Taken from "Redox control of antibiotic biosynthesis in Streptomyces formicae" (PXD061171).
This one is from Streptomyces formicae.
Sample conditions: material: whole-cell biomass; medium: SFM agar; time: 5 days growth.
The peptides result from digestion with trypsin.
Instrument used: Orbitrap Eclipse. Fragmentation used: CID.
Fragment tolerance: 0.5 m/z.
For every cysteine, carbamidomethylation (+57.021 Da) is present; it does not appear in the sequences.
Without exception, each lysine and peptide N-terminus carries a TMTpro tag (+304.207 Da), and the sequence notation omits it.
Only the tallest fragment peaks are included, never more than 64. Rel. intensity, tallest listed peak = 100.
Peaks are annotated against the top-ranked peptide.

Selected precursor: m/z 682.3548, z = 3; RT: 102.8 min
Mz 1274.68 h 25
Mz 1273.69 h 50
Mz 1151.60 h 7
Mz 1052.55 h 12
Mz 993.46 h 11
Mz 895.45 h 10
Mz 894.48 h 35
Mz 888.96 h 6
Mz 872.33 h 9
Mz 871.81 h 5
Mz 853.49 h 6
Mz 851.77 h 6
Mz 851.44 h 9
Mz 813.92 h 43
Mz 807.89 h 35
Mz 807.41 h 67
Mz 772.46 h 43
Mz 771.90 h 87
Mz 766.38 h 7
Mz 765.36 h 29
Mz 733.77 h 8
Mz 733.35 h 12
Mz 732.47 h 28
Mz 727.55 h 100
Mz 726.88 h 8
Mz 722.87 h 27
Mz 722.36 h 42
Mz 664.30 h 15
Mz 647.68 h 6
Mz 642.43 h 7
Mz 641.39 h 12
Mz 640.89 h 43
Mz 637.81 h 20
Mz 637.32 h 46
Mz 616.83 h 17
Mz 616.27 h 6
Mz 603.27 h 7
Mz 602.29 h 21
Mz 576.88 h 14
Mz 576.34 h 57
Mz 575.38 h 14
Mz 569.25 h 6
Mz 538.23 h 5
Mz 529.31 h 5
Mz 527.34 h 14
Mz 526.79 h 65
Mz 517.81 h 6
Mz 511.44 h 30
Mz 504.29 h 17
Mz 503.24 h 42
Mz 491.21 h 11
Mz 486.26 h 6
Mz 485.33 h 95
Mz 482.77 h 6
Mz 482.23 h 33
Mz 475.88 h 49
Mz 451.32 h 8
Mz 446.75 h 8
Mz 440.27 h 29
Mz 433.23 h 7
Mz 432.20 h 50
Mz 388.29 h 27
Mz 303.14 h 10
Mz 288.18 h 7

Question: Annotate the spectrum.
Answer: 771.90 [b(11)++], 807.41 [b(12)++], 526.79 [b(7)++], 576.34 [b(8)++], 432.20 [y(3)], 640.89 [b(9)++], 722.36 [b(10)++], 503.24 [y(4)], 894.48 [y(7)], 765.36 [y(6)], 602.29 [y(5)], 504.29 [y(4) 13C], 1052.55 [b(7)], 993.46 [y(8)], 491.21 [b(6)++], 303.14 [y(2)], 895.45 [y(7) 13C], 872.33 [b(13)++], 603.27 [y(5) 13C], 766.38 [y(6) 13C], 1151.60 [b(8)], 433.23 [y(3) 13C], 517.81 [b(7)-H2O++]

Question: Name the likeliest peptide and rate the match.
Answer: EDLFTAAVEYVAEQR
Probability: 0.99
Next best: n/a

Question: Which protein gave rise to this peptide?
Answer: Transcriptional regulator, TetR family (KY5_3579c, A0A291QAS9), residues 63 to 77.

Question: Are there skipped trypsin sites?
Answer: Zero.

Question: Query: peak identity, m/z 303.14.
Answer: The peak at m/z 303.14 is assigned to y(2), which represents the last 2 residues (QR), charge 1+.

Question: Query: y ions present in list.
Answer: y2, y3, y4, y5, y6, y7 and y8.